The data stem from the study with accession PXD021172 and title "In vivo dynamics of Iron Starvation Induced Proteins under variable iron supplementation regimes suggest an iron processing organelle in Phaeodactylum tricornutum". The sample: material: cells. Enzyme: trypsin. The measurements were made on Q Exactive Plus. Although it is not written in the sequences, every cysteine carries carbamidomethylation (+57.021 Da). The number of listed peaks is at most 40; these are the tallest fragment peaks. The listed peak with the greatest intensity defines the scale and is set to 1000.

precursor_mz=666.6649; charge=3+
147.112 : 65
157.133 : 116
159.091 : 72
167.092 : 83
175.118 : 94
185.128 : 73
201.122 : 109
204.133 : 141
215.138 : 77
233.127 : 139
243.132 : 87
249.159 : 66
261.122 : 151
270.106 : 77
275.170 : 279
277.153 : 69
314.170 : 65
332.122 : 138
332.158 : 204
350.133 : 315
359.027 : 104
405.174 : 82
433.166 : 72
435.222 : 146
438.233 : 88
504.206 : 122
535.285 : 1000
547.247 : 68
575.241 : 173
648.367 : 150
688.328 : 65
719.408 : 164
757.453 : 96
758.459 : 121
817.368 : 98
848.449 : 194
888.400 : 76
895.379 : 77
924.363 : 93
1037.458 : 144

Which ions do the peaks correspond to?
147.112 y1, 157.133 internal AI-28, 185.128 internal AI, 204.133 y2, 215.138 internal IE-28, 233.127 internal PY-28, 243.132 internal IE, 261.122 internal PY, 270.106 internal PN[Deamidated]G, 275.170 y3, 314.170 internal AIE, 332.122 b3-18, 332.158 internal PYA, 350.133 b3, 433.166 internal PN[Deamidated]GY, 438.233 y4, 504.206 internal PN[Deamidated]GYA, 535.285 y5, 575.241 internal PN[Deamidated]GYAA, 648.367 y6, 719.408 y7, 848.449 y8, 895.379 b8, 1037.458 b10

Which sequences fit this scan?
FSDIPN[Deamidated]GYAAIEAIPYAGK [0.90]

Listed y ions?
y1, y2, y3, y4, y5, y6, y7 and y8.

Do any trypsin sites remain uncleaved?
No, none.